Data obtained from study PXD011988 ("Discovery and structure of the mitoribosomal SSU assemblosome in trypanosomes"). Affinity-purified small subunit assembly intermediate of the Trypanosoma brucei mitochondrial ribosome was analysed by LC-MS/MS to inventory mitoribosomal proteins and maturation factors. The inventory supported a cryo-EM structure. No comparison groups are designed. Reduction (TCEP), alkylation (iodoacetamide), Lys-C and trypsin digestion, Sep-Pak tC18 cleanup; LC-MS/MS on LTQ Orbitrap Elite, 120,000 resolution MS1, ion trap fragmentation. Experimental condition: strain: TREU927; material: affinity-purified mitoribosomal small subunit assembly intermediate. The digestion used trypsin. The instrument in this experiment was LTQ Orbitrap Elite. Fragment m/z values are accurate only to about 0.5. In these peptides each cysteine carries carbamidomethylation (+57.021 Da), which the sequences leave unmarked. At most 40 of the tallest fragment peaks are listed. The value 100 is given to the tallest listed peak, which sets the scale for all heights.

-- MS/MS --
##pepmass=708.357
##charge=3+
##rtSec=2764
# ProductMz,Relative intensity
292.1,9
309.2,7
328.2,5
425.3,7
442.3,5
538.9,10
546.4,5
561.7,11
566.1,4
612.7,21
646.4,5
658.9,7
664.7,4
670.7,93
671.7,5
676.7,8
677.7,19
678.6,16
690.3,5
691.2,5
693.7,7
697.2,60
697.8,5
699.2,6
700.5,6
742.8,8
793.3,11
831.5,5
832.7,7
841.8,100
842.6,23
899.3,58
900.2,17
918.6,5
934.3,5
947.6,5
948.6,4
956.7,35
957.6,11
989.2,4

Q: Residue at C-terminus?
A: Lysine (K)

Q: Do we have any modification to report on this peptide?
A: No modification to report.

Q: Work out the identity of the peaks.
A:
841.8 y14^2+
670.7 y17^3+
899.3 y15^2+
956.7 y16^2+
612.7 y10^2+
677.7 y11^2+
793.3 y13^2+
561.7 y14^3+
538.9 y9^2+
742.8 y12^2+
309.2 b3-H2O
442.3 b4
989.2 b17^2+

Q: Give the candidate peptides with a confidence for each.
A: NPDDPTEMFPRPPQQILK, confident

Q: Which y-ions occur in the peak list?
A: y9, y10, y11, y12, y13, y14, y15, y16 and y17.

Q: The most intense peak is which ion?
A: It is y14^2+ at m/z 841.8: the last 14 residues (PTEMFPRPPQQILK), charge 2+.

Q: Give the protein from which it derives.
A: Uncharacterized protein (TB927.1.4230, Q4GYF5), residues 140 to 157.